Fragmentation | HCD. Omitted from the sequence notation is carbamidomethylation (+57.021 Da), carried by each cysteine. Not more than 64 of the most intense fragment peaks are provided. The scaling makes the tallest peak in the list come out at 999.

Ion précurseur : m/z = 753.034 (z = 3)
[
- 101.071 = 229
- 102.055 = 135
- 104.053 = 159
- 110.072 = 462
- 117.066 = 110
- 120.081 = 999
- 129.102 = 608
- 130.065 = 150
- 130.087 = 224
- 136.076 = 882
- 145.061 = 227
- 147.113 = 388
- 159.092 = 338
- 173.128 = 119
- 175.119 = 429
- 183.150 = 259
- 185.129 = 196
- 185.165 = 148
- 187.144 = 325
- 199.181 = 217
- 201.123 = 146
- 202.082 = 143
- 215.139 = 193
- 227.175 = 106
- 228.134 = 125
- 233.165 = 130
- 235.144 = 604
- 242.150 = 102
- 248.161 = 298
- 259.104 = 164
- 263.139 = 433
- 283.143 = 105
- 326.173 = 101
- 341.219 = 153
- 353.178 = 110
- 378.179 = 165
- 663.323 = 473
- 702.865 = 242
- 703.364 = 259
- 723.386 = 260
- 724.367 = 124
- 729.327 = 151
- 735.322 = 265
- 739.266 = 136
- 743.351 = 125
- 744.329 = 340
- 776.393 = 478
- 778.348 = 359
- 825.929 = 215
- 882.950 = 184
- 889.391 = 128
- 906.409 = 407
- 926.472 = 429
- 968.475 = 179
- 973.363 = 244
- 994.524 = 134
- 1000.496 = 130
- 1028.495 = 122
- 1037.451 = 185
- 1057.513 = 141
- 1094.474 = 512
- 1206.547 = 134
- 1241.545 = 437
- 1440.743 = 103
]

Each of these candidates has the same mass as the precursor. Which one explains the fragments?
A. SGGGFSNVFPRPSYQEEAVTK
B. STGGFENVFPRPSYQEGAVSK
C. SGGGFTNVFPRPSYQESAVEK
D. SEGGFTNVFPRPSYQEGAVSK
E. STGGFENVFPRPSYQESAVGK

Final answer: A, SGGGFSNVFPRPSYQEEAVTK. The counts of b and y ions that match are 10 for A, 2 for B, 7 for C, 2 for D and 2 for E.

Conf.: 0.99
Explained peaks: 101.071 imm(Q); 102.055 imm(E); 117.066 a_2+; 120.081 imm(F); 129.102 y_1-H2O+; 130.087 y_1-NH3+; 136.076 imm(Y); 145.061 b_2+; 147.113 y_1+; 201.123 y_4-NH3++; 202.082 b_3+; 248.161 y_2+; 259.104 b_4+; 702.865 y_12++; 703.364 y_12++ 13C; 776.393 y_13++; 825.929 y_14++; 882.950 y_15++; 926.472 y_16++